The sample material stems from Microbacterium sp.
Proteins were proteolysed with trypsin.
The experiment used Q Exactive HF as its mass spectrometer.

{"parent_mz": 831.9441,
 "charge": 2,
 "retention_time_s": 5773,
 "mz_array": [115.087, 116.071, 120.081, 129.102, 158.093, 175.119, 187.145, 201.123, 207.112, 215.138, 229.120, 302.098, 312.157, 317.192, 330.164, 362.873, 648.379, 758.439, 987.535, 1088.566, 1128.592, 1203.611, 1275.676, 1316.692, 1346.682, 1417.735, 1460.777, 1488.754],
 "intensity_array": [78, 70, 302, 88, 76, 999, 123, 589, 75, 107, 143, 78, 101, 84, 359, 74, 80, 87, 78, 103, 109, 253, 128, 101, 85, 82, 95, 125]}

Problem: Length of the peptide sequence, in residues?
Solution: It has 15 residues.

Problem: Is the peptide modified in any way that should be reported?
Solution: None to report.

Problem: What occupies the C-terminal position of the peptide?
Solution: R, that is, arginine.

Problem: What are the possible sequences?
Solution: {"DITLDTARELFAAAR": "secure"}

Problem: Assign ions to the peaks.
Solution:
* 120.081 = F immonium
* 158.093 = y1-NH3
* 175.119 = y1
* 187.145 = int IT-CO
* 201.123 = a2
* 215.138 = int IT
* 229.120 = b2
* 312.157 = b3-H2O
* 317.192 = y3
* 330.164 = b3
* 648.379 = y6
* 987.535 = y9-NH3
* 1088.566 = y10-NH3
* 1128.592 = b10
* 1203.611 = y11-NH3
* 1275.676 = b11
* 1316.692 = y12-NH3
* 1346.682 = b12
* 1417.735 = b13
* 1460.777 = a14
* 1488.754 = b14

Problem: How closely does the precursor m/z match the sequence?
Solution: Taking 831.9441 as the calculated m/z, the error equals 0.0 ppm.

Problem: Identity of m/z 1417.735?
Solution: m/z 1417.735 is assigned as b13, that is, the first 13 residues (DITLDTARELFAA), charge 1+.